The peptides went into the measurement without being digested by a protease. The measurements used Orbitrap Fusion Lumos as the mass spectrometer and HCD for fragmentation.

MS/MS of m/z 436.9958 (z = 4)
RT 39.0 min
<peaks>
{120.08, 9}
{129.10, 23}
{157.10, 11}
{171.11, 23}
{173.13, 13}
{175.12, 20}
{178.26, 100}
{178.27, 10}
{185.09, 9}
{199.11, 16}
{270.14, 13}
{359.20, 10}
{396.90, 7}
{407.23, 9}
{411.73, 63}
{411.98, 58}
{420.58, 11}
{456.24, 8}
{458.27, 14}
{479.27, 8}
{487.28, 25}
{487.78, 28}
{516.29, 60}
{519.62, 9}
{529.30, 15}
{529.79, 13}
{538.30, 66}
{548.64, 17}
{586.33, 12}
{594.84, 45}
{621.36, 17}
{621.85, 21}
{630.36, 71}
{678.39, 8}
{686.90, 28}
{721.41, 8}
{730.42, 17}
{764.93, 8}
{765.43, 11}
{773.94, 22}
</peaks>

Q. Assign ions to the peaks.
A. 175.12 -> y1; 487.78 -> y8++; 538.30 -> y9++; 359.20 -> y9+++; 594.84 -> y10++; 396.90 -> y10+++; 630.36 -> y11++; 420.58 -> y11+++; 686.90 -> y12++; 458.27 -> y12+++; 730.42 -> y13++; 487.28 -> y13+++; 773.94 -> y14++; 516.29 -> y14+++; 548.64 -> y15+++; 411.73 -> y15++++; 199.11 -> b2; 721.41 -> b14++; 479.27 -> y8-NH3++; 529.30 -> y9-H2O++; 529.79 -> y9-NH3++; 586.33 -> y10-NH3++; 621.36 -> y11-H2O++; 621.85 -> y11-NH3++; 678.39 -> y12-NH3++; 764.93 -> y14-H2O++; 765.43 -> y14-NH3++; 171.11 -> a2; 157.10 -> internal-PS-CO; 185.09 -> internal-PS; 456.24 -> internal-PSSLA; 411.98 -> y15++++ 13C

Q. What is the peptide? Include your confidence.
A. TPSSLALTSASRIRER [99%]